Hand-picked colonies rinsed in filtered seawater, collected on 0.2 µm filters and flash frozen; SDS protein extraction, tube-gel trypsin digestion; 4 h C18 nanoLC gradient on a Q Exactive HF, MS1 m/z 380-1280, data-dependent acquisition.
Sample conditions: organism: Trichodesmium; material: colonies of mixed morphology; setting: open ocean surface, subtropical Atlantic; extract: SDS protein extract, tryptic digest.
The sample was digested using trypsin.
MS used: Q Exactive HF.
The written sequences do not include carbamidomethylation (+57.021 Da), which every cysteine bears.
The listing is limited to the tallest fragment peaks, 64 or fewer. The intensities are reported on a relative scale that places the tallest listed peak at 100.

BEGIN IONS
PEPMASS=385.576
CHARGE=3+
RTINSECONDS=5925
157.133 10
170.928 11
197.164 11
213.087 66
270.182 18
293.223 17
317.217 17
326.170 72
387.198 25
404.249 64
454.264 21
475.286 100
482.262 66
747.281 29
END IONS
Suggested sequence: LKPDLIASGIK (90%)
Modified residues: none | Share of listed intensity explained: 52% | Bond coverage: 4 of 10 | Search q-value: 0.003 | Observed mass: 1153.706 Da | Order not shown by the fragments: L1-D4, G9-K11
Annotation:
| m/z | ion |
|---|---|
| 317.217 | y3 |
| 326.170 | int(PDL) |
| 404.249 | y4 |
| 454.264 | b4 |
| 475.286 | y5 |